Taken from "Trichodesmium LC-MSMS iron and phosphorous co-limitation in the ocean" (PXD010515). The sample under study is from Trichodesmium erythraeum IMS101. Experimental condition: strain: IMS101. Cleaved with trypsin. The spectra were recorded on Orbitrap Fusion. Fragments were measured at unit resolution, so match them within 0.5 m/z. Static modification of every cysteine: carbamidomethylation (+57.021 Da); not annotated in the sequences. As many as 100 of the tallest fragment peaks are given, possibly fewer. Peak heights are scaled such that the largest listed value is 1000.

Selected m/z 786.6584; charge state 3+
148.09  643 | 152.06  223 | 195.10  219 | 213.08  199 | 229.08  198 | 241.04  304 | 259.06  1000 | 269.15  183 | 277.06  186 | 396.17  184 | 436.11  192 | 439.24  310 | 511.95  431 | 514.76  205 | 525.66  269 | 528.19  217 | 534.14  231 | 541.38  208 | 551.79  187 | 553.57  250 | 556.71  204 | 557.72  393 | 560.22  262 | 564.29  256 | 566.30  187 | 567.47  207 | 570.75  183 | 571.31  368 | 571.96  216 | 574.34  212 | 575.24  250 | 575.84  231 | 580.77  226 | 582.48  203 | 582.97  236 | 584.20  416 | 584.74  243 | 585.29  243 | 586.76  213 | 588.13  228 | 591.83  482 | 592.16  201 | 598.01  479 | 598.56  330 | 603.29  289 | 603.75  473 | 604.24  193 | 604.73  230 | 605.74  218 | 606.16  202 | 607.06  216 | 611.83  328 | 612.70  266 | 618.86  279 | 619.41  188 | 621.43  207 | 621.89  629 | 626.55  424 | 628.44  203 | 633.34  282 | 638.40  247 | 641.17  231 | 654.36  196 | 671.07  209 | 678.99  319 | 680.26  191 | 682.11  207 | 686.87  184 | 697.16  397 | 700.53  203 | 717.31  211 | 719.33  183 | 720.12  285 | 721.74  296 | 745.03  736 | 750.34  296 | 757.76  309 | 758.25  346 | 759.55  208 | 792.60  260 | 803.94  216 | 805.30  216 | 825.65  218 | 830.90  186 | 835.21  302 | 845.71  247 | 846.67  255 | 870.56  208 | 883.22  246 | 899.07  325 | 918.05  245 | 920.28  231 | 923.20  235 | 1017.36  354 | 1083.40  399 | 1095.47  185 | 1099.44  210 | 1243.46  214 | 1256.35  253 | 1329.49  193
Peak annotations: 148.09 = y1 | 277.06 = y2 | 534.14 = y5 | 621.43 = b6 | 920.28 = b9 | 575.24 = b11 2+ | 603.29 = b6-H2O | 1017.36 = b10-NH3
Best match: FTSGNNQNGNDQSEETTSAVEE
Posterior probability: 60%
Measured neutral mass: 2356.953 Da